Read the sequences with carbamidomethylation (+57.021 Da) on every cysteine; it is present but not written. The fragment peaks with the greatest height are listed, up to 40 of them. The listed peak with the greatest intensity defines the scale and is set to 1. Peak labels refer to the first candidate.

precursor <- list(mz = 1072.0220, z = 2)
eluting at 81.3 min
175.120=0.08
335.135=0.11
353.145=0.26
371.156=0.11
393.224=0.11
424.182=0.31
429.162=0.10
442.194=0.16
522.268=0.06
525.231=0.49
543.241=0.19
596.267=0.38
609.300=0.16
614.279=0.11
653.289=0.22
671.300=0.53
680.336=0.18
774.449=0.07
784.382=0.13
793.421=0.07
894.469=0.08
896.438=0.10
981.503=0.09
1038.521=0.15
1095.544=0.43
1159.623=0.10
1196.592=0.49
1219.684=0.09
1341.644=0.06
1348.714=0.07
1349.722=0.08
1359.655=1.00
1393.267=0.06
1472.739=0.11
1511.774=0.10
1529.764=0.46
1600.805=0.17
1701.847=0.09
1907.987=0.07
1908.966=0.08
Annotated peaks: y8 at 981.503, y9 +G at 1038.521, y10 +G at 1095.544, y11 +T at 1196.592
Best candidate: IPEMLFSETGGGEKYNDKK
Confidence: about even
Observed mass: 2142.029 Da

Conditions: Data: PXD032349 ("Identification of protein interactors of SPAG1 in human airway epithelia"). Sample origin: Homo sapiens. Cleavage enzyme: trypsin. The spectra come from Q Exactive HF, and fragmentation was by HCD.